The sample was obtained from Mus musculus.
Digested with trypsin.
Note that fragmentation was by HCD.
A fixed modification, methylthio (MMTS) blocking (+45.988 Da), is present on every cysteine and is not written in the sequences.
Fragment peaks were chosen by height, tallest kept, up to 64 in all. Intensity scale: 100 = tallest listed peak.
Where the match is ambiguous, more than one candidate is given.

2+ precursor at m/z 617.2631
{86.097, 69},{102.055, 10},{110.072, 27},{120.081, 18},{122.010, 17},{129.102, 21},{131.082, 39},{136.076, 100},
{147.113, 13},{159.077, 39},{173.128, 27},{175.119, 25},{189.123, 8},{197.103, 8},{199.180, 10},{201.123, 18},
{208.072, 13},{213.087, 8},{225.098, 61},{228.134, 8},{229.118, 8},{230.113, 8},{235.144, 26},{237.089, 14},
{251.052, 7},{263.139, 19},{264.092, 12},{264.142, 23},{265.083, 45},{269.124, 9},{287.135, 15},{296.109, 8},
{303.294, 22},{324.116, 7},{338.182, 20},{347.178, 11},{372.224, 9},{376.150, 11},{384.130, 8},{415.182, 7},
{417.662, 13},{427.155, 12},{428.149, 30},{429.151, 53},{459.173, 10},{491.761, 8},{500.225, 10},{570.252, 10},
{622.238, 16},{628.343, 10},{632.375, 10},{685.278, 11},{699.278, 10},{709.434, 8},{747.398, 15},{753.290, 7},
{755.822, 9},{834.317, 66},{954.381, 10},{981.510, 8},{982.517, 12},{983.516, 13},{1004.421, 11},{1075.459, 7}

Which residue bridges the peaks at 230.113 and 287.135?
The gap amounts to 57.022; the matching residue is glycine (G) at residue mass 57.021.

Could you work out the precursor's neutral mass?
In daltons, 1232.512, from (m/z − 1.00728) × 2.

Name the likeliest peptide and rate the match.
SAAGLPDYYCK (high)

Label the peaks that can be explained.
immonium L/I (86.097), y1-H2O (129.102), a2 (131.082), immonium Y (136.076), y1 (147.113), b2 (159.077), b3 (230.113), b4-H2O (269.124), b4 (287.135), y2 (296.109), int. PDY (376.150), y6^2 (417.662), y3 (459.173), y4 (622.238), y6 (834.317), y8 (1004.421), y9 (1075.459)

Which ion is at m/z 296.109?
m/z 296.109 = y2; the last 2 residues (CK), charge 1+.

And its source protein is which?
Chromodomain-helicase-DNA-binding protein 1 (Chd1, P40201), residues 400 to 410.